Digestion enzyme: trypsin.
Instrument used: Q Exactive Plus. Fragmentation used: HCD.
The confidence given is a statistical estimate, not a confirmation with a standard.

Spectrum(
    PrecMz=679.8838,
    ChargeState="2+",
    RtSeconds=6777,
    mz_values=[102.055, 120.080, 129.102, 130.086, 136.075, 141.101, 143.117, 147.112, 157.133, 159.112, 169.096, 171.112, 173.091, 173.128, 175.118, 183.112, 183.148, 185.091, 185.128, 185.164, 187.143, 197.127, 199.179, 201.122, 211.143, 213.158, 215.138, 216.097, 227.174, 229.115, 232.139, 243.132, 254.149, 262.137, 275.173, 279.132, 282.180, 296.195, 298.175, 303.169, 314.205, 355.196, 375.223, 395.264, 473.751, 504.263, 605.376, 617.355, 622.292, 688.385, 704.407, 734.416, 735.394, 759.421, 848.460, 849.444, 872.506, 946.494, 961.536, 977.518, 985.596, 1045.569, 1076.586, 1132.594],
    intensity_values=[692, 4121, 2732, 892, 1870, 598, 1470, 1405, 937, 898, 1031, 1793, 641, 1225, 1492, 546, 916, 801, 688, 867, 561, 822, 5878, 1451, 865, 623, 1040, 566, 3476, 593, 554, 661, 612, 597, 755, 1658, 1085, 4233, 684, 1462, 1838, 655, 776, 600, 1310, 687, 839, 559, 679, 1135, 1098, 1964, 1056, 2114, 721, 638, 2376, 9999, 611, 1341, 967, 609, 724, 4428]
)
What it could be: {"LISVPDEFLLGR": 0.90}
PTMs: none
Molecular formula: C63H103N15O18
Calculated mass: 1357.7606 Da
Error: -5.5 ppm
Explained intensity: 55%
Backbone bonds with an ion: 8 of 11
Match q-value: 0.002
Precursor neutral mass: 1357.753 Da
Order not shown by the fragments: F8-L10
Marked peaks:
102.055 → imm(E)
120.080 → imm(F)
143.117 → int. LG-CO
171.112 → int. LG
173.128 → int. IS-CO
175.118 → y1
183.112 → int. IS-H2O
197.127 → int. VP
199.179 → a2
201.122 → int. IS
227.174 → b2
232.139 → y2
296.195 → b3-H2O
314.205 → b3
395.264 → b4-H2O
473.751 → y8 2+
605.376 → y5
734.416 → y6
849.444 → y7
946.494 → y8
1045.569 → y9
1132.594 → y10